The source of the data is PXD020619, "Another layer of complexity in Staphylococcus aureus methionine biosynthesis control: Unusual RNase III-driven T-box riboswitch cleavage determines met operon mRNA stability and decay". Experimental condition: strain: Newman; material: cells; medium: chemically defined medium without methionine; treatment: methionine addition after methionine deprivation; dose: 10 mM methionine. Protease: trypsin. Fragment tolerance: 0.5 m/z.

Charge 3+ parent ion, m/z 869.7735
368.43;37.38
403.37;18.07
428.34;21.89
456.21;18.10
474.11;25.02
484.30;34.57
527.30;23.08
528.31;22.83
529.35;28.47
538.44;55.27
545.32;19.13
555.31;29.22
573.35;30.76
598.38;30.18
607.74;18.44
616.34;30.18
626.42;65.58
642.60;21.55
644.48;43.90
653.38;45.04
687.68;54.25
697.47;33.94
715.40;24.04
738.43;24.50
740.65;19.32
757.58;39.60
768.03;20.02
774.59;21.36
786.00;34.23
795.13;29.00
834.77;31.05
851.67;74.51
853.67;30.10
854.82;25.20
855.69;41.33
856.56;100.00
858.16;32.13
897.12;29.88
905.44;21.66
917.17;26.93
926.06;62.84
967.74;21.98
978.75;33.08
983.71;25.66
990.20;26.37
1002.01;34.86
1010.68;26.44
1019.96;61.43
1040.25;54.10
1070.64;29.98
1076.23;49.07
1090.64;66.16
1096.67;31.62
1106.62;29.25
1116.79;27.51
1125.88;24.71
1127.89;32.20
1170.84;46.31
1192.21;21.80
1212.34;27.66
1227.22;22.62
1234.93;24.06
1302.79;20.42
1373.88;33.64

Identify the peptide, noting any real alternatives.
{"ALAEALHPIEAWAQSYVDLTDQR[Label:13C(6)15N(4)]": 0.99}

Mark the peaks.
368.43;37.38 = ?
403.37;18.07 = ?
428.34;21.89 = y3
456.21;18.10 = b5
474.11;25.02 = ?
484.30;34.57 = ?
527.30;23.08 = ?
528.31;22.83 = ?
529.35;28.47 = y4
538.44;55.27 = ?
545.32;19.13 = ?
555.31;29.22 = ?
573.35;30.76 = ?
598.38;30.18 = ?
607.74;18.44 = ?
616.34;30.18 = ?
626.42;65.58 = ?
642.60;21.55 = y5
644.48;43.90 = ?
653.38;45.04 = y11^2+
687.68;54.25 = b13^2+
697.47;33.94 = ?
715.40;24.04 = ?
738.43;24.50 = ?
740.65;19.32 = ?
757.58;39.60 = y6
768.03;20.02 = ?
774.59;21.36 = ?
786.00;34.23 = ?
795.13;29.00 = b15^2+
834.77;31.05 = ?
851.67;74.51 = ?
853.67;30.10 = ?
854.82;25.20 = ?
855.69;41.33 = ?
856.56;100.00 = y7
858.16;32.13 = ?
897.12;29.88 = ?
905.44;21.66 = ?
917.17;26.93 = b17-H2O^2+
926.06;62.84 = b17^2+
967.74;21.98 = ?
978.75;33.08 = ?
983.71;25.66 = b18^2+
990.20;26.37 = ?
1002.01;34.86 = ?
1010.68;26.44 = ?
1019.96;61.43 = y17^2+ or y8
1040.25;54.10 = b19^2+
1070.64;29.98 = ?
1076.23;49.07 = ?
1090.64;66.16 = b20^2+
1096.67;31.62 = ?
1106.62;29.25 = y9
1116.79;27.51 = b11
1125.88;24.71 = ?
1127.89;32.20 = ?
1170.84;46.31 = ?
1192.21;21.80 = ?
1212.34;27.66 = y21^2+ or b22^2+
1227.22;22.62 = ?
1234.93;24.06 = y10
1302.79;20.42 = b12
1373.88;33.64 = b13

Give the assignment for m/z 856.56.
You are looking at y7 at m/z 856.56, which corresponds to the last 7 residues (VDLTDQR), charge 1+.

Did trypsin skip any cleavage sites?
There are none.

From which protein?
HTH hxlR-type domain-containing protein (NWMN_2027, A0A0H3K9R2), residues 87 to 109.